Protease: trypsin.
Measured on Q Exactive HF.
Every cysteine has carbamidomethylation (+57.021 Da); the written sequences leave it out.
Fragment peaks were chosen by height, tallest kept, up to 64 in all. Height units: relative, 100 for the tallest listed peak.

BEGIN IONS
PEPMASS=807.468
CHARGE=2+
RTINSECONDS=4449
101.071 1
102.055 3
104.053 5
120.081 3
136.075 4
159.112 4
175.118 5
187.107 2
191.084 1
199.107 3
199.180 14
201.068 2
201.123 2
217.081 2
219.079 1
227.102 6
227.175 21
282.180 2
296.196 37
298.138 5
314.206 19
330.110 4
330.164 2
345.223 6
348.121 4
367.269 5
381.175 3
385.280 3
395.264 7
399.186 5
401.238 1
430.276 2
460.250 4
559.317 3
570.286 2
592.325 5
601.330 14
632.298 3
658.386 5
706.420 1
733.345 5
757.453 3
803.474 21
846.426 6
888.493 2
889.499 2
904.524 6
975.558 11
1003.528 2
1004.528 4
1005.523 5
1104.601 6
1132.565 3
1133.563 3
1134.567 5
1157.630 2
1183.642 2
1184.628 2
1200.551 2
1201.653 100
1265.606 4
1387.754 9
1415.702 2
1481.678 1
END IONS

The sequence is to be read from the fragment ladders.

Precursor neutral mass is 1612.921 Da (m/z 807.468, charge state 2+).

y ladder (C-terminus first), start = water + proton (19.018):
y1 175.118: +156.100 = R
y ion 706.420: +531.302 = a gap, not read here
y ion 803.474: +97.054 = P
y ion 904.524: +101.050 = T
y ion 975.558: +71.034 = A
y ion 1104.601: +129.043 = E
y ion 1201.653: +97.052 = P
y ion 1387.754: +186.101 = possibly S + V
Last y -> MH+ (whole peptide): 226.17 = tentatively L/I + L/I

b series | from N-terminus | start H+ (1.007):
b2 227.175: +226.168 = tentatively L/I + L/I
b3 314.206: +87.031 = S

b 314.206 plus y 1201.653 differs from the neutral mass plus two protons by 99.08 = V

These steps get as far as [226.168 Da]SVPEATP[531.302 Da]R, leaving the gaps open.

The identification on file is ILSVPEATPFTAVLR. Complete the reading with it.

226.168 Da is IL, whose residues add up to 226.168.
531.302 Da is FTAVL, whose residues add up to 531.306.
The peptide's calculated mass is 1612.919 Da.

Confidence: near certain
Fragment assignments: 1201.65 is y11, 296.20 is b3-18, 803.47 is y7, 227.18 is b2, 314.21 is b3, 601.33 is y11^2, 199.18 is a2, 975.56 is y9, 1387.75 is y13, 395.26 is b4-18, 904.52 is y8, 227.10 is internal PE, 1104.60 is y10, 298.14 is internal PEA, 175.12 is y1, 399.19 is internal PEAT, 592.33 is y11-18^2, 159.11 is internal SV-28, 199.11 is internal TP, 120.08 is immonium F, 102.06 is immonium E, 1183.64 is y11-18, 187.11 is internal SV, 1184.63 is y11-17, 201.12 is internal LS, 706.42 is y6